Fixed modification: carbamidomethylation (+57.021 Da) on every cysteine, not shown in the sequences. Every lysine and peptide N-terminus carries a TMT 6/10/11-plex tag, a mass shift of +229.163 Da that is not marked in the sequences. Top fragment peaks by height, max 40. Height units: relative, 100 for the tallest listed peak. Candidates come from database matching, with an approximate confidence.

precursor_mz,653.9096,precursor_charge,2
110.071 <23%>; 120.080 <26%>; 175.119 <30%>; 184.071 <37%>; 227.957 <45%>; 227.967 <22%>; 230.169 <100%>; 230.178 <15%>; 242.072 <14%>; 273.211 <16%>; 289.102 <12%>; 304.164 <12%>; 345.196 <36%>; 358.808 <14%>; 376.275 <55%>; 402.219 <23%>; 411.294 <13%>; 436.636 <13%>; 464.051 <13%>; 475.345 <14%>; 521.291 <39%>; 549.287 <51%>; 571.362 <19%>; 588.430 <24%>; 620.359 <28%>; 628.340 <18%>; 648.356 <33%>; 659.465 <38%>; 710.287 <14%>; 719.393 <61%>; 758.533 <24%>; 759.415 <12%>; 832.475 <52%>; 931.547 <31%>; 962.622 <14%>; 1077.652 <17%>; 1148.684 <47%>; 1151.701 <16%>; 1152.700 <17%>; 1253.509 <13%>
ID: DGFVALVK [high, 99%]
Mods: only the fixed ones
Molecular formula: C56[13C]8H105N11[15N]2O15
Calculated mass: 1305.8062 Da
Explained intensity: 60%
Protein's organism: Drosophila melanogaster
Matched peaks: [(376.28, "y1 +K"), (475.35, "y2 +V"), (588.43, "y3 +L"), (659.47, "y4 +A"), (758.53, "y5 +V"), (962.62, "y7 +GF"), (345.20, "b1 +D"), (402.22, "b2 +G"), (549.29, "b3 +F"), (648.36, "b4 +V"), (719.39, "b5 +A"), (832.48, "b6 +L"), (931.55, "b7 +V"), (521.29, "a3"), (620.36, "a4"), (304.16, "internal-GFV"), (120.08, "Imm-F"), (230.17, "intact tag")]

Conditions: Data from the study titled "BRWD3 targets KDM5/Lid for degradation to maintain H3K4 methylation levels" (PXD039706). Sample source (organism): Drosophila melanogaster. Sample details: material: embryos; time: 18-24 h after egg laying; extract: anti-HA immunoprecipitation; mixed conditions: BRWD3-HA IP and Oregon-R control IP, 3 replicates each. The peptides come from proteins digested with trypsin. Fragmentation by HCD; spectra measured on Orbitrap Fusion.